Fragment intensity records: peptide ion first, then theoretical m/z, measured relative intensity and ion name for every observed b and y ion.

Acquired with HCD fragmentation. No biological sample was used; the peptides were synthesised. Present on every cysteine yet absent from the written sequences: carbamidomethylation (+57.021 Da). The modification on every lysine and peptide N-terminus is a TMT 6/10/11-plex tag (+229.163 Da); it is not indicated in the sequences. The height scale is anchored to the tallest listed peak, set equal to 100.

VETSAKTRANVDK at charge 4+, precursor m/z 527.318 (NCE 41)
* 329.2386 <22> = b1
* 376.2757 <100> = y1
* 444.6064 <19> = b8+++
* 458.2812 <35> = b2
* 491.3027 <59> = y2
* 506.2998 <11> = b10+++
* 516.8036 <24> = y7++
* 537.8316 <41> = b6++
* 539.3226 <8> = b11+++
* 550.3297 <17> = y11+++
* 559.3289 <22> = b3
* 577.6649 <44> = b12+++
* 588.3555 <18> = b7++
* 590.3711 <22> = y3
* 593.3439 <28> = y12+++
* 646.3609 <24> = b4
* 704.4140 <17> = y4
* 775.4511 <19> = y5
* 889.5123 <22> = y12++

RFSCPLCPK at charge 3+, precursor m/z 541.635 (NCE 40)
* 193.6393 <6> = b1++
* 237.1679 <10> = y2++
* 267.1735 <2> = b2++
* 310.6895 <8> = b3++
* 376.2757 <46> = y1
* 386.2713 <6> = b1
* 390.7048 <20> = b4++
* 439.2312 <35> = b5++
* 473.3285 <100> = y2
* 495.7733 <17> = b6++
* 533.3397 <1> = b2
* 575.7886 <6> = b7++
* 620.3718 <6> = b3
* 633.3591 <28> = y3
* 746.4432 <5> = y4
* 780.4024 <6> = b4
* 843.4960 <6> = y5
* 877.4552 <2> = b5
* 990.5392 <7> = b6
* 1150.5699 <2> = b7

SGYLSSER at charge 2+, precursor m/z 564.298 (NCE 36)
* 175.1190 <100> = y1
* 317.2022 <19> = b1
* 478.2256 <5> = y4
* 537.2870 <51> = b3
* 591.3097 <9> = y5
* 650.3711 <45> = b4
* 737.4031 <40> = b5
* 811.3945 <19> = y7
* 824.4351 <24> = b6
* 953.4777 <37> = b7

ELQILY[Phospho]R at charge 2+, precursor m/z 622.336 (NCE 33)
* 175.1190 <100> = y1
* 359.2128 <74> = b1
* 418.1486 <22> = y2
* 472.2969 <44> = b2
* 531.2327 <22> = y3
* 600.3555 <94> = b3
* 644.3167 <29> = y4
* 713.4395 <84> = b4
* 772.3753 <11> = y5
* 826.5236 <74> = b5
* 885.4594 <53> = y6
* 1069.5532 <41> = b6

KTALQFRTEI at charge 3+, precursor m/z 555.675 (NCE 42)
* 132.1019 <10> = y1
* 294.2177 <20> = b1++
* 344.7415 <30> = b2++
* 362.1922 <2> = y3
* 380.2601 <59> = b3++
* 436.8021 <63> = b4++
* 500.8314 <100> = b5++
* 574.3656 <25> = b6++
* 587.4281 <4> = b1
* 665.3617 <11> = y5
* 688.4758 <3> = b2
* 759.5129 <4> = b3
* 793.4203 <17> = y6
* 872.5970 <4> = b4
* 906.5043 <9> = y7
* 977.5414 <7> = y8
* 1000.6555 <3> = b5
* 1078.5891 <13> = y9

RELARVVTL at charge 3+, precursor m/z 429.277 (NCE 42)
* 132.1019 <100> = y1
* 193.6393 <67> = b1++
* 233.1496 <53> = y2
* 258.1606 <53> = b2++
* 314.7026 <27> = b3++
* 350.2212 <53> = b4++
* 386.2713 <13> = b1
* 428.2717 <60> = b5++
* 477.8059 <20> = b6++
* 515.3139 <13> = b2
* 527.3401 <13> = b7++
* 628.3979 <7> = b3
* 658.4246 <40> = y6
* 699.4351 <33> = b4
* 771.5087 <20> = y7
* 900.5513 <13> = y8

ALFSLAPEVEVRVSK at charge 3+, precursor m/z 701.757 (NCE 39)
* 301.2073 <100> = b1
* 359.7423 <7> = y4++
* 376.2757 <45> = y1
* 409.2765 <95> = y5++
* 414.2914 <38> = b2
* 463.3078 <29> = y2
* 473.7978 <5> = y6++
* 523.3320 <48> = y7++
* 561.3598 <24> = b3
* 562.3762 <36> = y3
* 636.3797 <38> = y9++
* 648.3918 <29> = b4
* 671.8983 <24> = y10++
* 718.4773 <2> = y4
* 728.4402 <7> = y11++
* 761.4759 <31> = b5
* 771.4481 <10> = b12++
* 771.9563 <26> = y12++
* 817.5457 <5> = y5
* 832.5130 <50> = b6
* 845.4905 <36> = y13++
* 902.0325 <26> = y14++
* 929.5658 <7> = b7
* 1058.6084 <10> = b8
* 1157.6768 <2> = b9
* 1271.7521 <24> = y9
* 1286.7194 <2> = b10
* 1342.7892 <5> = y10
* 1455.8733 <2> = y11
* 1542.9053 <2> = y12

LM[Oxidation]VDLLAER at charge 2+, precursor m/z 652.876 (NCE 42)
* 175.1190 <100> = y1
* 304.1616 <7> = y2
* 343.2543 <39> = b1
* 375.1987 <8> = y3
* 488.2827 <6> = y4
* 490.2897 <7> = b2
* 589.3581 <1> = b3
* 601.3668 <76> = y5
* 704.3850 <15> = b4
* 716.3937 <6> = y6
* 815.4622 <8> = y7
* 817.4691 <9> = b5
* 930.5532 <3> = b6

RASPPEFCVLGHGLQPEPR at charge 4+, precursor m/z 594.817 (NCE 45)
* 175.1190 <39> = y1
* 193.6393 <6> = b1++
* 229.1579 <2> = b2++
* 249.6372 <1> = y4++
* 272.1717 <100> = y2
* 272.6739 <5> = b3++
* 321.2003 <7> = b4++
* 369.7266 <11> = b5++
* 386.2713 <4> = b1
* 401.2143 <3> = y3
* 434.2479 <69> = b6++
* 457.3084 <3> = b2
* 467.2487 <2> = y8++
* 498.2671 <32> = y4
* 507.7821 <41> = b7++
* 527.6117 <2> = b12+++
* 544.3405 <7> = b3
* 546.6188 <4> = b13+++
* 579.2910 <3> = y15+++
* 587.7975 <75> = b8++
* 626.3256 <9> = y5
* 637.3317 <32> = b9++
* 693.8737 <11> = b10++
* 722.3845 <22> = b11++
* 739.4097 <10> = y6
* 796.4312 <37> = y7
* 867.4886 <28> = b6
* 933.4901 <6> = y8
* 990.5115 <16> = y9
* 1014.5570 <12> = b7
* 1103.5956 <5> = y10
* 1174.5876 <8> = b8
* 1202.6641 <2> = y11
* 1273.6560 <4> = b9
* 1443.7616 <3> = b11

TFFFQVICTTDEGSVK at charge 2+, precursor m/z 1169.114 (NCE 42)
* 331.2179 <97> = b1
* 376.2757 <87> = y1
* 475.3441 <22> = y2
* 478.2863 <100> = b2
* 562.3762 <14> = y3
* 619.3976 <35> = y4
* 625.3547 <89> = b3
* 748.4402 <26> = y5
* 772.4232 <53> = b4
* 863.4672 <8> = y6
* 900.4817 <76> = b5
* 964.5148 <6> = y7
* 999.5501 <22> = b6
* 1065.5625 <6> = y8
* 1112.6342 <8> = b7
* 1225.5931 <6> = y9
* 1338.6772 <5> = y10

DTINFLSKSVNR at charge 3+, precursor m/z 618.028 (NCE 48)
* 175.1190 <57> = y1
* 289.1619 <11> = y2
* 345.1971 <88> = b1
* 388.2303 <7> = y3
* 446.2448 <100> = b2
* 475.2623 <12> = y4
* 559.3289 <44> = b3
* 673.3718 <78> = b4
* 820.4402 <19> = b5
* 832.5202 <1> = y5
* 919.5522 <5> = y6
* 933.5243 <5> = b6
* 1020.5563 <2> = b7
* 1032.6364 <3> = y7
* 1179.7047 <1> = y8
* 1293.7477 <3> = y9

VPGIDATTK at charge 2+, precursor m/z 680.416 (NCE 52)
* 329.2386 <100> = b1
* 376.2757 <69> = y1
* 426.2914 <4> = b2
* 477.3234 <38> = y2
* 483.3128 <11> = b3
* 578.3711 <19> = y3
* 649.4082 <16> = y4
* 711.4238 <3> = b5
* 764.4351 <6> = y5
* 934.5406 <4> = y7
* 1031.5934 <3> = y8

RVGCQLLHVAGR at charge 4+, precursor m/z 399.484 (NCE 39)
* 175.1190 <42> = y1
* 193.6393 <1> = b1++
* 232.1404 <8> = y2
* 270.1561 <12> = y5++
* 271.6842 <4> = b3++
* 303.1775 <64> = y3
* 326.6981 <2> = y6++
* 351.6996 <13> = b4++
* 386.2713 <2> = b1
* 402.2459 <87> = y4
* 415.7289 <100> = b5++
* 472.2709 <51> = b6++
* 528.8129 <21> = b7++
* 539.3049 <20> = y5
* 542.3612 <2> = b3
* 597.3423 <3> = b8++
* 652.3889 <4> = y6
* 702.3918 <2> = b4
* 830.4504 <8> = b5
* 943.5345 <5> = b6
* 1056.6185 <2> = b7